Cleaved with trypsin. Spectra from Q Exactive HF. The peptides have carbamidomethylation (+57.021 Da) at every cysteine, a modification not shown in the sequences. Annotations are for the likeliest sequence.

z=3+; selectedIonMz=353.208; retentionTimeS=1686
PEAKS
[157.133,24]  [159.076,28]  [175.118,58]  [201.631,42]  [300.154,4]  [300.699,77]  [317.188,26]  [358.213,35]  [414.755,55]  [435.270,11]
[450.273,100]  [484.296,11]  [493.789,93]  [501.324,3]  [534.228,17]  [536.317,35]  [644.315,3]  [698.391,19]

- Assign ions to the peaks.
  159.076 -> b2, 175.118 -> y1, 201.631 -> y3++, 300.154 -> int ALD, 300.699 -> y5++, 358.213 -> y6++, 414.755 -> y7++, 450.273 -> y8++, 484.296 -> y4-NH3, 493.789 -> y9++, 501.324 -> y4, 698.391 -> y6-NH3

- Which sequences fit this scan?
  {"ASALDVVARR": "99%"}

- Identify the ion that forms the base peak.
  The identity of the m/z 450.273 peak is y8++: the last 8 residues (ALDVVARR), charge 2+.

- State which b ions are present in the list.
  b2.

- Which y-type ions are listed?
  y1, y3, y4, y5, y6, y7, y8 and y9.